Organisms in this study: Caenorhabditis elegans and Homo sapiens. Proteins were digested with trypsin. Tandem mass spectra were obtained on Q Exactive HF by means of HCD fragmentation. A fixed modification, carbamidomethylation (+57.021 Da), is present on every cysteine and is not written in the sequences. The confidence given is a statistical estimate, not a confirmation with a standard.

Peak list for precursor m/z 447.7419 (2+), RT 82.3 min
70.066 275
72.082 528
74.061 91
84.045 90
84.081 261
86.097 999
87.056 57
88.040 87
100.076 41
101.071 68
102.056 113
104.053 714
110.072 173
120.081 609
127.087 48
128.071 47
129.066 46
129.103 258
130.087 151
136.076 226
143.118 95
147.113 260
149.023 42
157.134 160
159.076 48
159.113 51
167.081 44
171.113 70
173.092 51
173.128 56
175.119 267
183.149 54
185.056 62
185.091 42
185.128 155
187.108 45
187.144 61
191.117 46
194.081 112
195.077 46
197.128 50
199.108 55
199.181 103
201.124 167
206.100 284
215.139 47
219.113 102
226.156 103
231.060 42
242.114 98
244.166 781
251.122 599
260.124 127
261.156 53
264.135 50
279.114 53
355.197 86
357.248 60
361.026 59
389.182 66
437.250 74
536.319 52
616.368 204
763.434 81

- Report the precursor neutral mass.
  It comes to 893.469 Da, via (m/z − 1.00728) × 2.

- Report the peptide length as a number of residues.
  A total of 8 residues.

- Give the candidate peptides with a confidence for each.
  MFSATLPK (very high, 98%)

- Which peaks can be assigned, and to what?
  70.066: immonium P
74.061: immonium T
84.081: immonium K-NH3
86.097: immonium L/I
104.053: immonium M
120.081: immonium F
129.103: y1-H2O
130.087: y1-NH3
147.113: y1
159.076: internal SA
173.092: internal AT
187.144: internal TL-CO
197.128: internal TL-H2O
215.139: internal TL
226.156: y2-H2O
242.114: internal SAT-H2O
244.166: y2
251.122: a2
260.124: internal SAT
279.114: b2
357.248: y3
616.368: y6
763.434: y7

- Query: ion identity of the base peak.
  At m/z 86.097 the ion is immonium L/I, which denotes the immonium ion of leucine or isoleucine.

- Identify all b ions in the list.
  b2.